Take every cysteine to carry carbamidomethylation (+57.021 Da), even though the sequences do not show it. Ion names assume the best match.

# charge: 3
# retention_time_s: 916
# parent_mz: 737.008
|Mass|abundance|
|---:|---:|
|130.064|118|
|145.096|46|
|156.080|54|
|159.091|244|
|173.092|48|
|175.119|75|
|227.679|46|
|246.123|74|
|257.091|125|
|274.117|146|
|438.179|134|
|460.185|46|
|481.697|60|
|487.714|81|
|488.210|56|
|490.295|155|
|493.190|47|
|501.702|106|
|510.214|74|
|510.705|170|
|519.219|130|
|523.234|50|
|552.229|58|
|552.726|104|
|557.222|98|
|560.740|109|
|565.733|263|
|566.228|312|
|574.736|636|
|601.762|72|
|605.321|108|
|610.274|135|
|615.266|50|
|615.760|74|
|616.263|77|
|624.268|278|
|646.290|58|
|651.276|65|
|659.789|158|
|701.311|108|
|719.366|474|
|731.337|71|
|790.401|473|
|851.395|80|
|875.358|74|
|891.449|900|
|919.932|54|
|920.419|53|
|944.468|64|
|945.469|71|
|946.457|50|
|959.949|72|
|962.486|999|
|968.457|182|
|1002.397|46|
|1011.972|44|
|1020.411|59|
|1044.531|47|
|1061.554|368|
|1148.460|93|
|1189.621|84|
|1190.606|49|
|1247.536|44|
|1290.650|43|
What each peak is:
- y1 +R, 175.12
- y4 +TTL, 490.30
- y5 +D, 605.32
- y6 +N, 719.37
- y7 +A, 790.40
- y8 +T, 891.45
- y9 +A, 962.49
- y10 +V, 1061.55
- y11 +Q, 1189.62
- y12 +T, 1290.65
- y15^2 +HNC, 851.40
- y16^2 +H, 919.93
- y17^2 +P, 968.46
- y18^2 +S, 1011.97
- b2 +WS, 274.12
- b7^2, 460.19
- b8 +T, 1020.41
- b8^2, 510.71
- b9 +Q, 1148.46
- b9^2, 574.74
- b10 +V, 1247.54
- b10^2, 624.27
- b11^2 +A, 659.79
- y9-H2O, 944.47
- y9-NH3, 945.47
- y10-NH3, 1044.53
- y17-NH3^2, 959.95
- b8-H2O, 1002.40
- b8-H2O^2, 501.70
- b9-H2O^2, 565.73
- b9-NH3^2, 566.23
- b10-H2O^2, 615.27
- b10-NH3^2, 615.76
- b11-NH3^2, 651.28
- b12-H2O^2, 701.31
- a2, 246.12
- precursor-NH3^3, 731.34
- internal-AT-CO, 145.10
- internal-AT, 173.09
- W immonium, 159.09
- b10-NH3^2 13C, 616.26
Proposed sequence: WSPHHNCTQVATANDTTLR [0.99]
Formula: C92H141N31O31S | Calculated mass: 2208.0130 Da | Intensity explained: 80% | Bond coverage: 14 of 18 | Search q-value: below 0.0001 | Precursor neutral mass: 2208.002 Da

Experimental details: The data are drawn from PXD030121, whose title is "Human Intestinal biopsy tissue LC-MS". Sample source (organism): Homo sapiens. The sample: material: colon biopsy tissue; clinical group: severe ulcerative colitis; treatment: none (no infliximab history). Proteins were subjected to digestion with trypsin. The spectra come from Orbitrap Exploris 480, and fragmentation was by HCD.